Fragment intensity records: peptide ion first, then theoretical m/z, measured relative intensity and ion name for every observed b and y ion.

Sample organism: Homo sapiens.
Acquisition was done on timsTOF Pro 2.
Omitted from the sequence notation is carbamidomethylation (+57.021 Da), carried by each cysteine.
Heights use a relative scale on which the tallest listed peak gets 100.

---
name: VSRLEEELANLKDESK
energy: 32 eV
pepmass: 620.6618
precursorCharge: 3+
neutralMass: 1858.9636
masses: [234.145, 417.222, 422.214, 452.740, 509.282, 585.336, 606.309, 714.378, 719.393, 749.399, 759.388, 813.920, 833.436, 843.421, 904.473, 956.505, 1027.542, 1141.585, 1254.669]
heights: [89, 99, 24, 100, 55, 39, 12, 65, 24, 80, 46, 66, 46, 43, 19, 42, 27, 21, 15]
ion: ["y2", "y7(2+)", "b7(2+)", "y8(2+)", "y9(2+)", "b5", "y5", "b6", "y6", "b13(2+)", "y13(2+)", "b14(2+)", "y7", "b7", "y8", "b8", "b9", "b10", "b11"]

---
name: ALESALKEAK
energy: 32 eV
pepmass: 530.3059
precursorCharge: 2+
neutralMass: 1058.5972
masses: [475.287, 585.324, 588.372, 659.409, 746.441, 842.462, 875.483, 913.499, 988.567]
heights: [76, 63, 100, 60, 93, 63, 50, 60, 64]
ion: ["y4", "b6", "y5", "y6", "y7", "b8", "y8", "b9", "y9"]

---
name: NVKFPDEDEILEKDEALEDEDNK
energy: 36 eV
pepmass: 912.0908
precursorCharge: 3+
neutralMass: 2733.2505
masses: [342.214, 620.252, 895.421, 945.431, 1017.455, 1197.029, 1237.558, 1261.077, 1300.642]
heights: [6, 34, 88, 68, 100, 58, 69, 47, 35]
ion: ["b3", "y5", "y15(2+)", "b8", "y17(2+)", "y20(2+)", "b21(2+)", "y21(2+)", "b11"]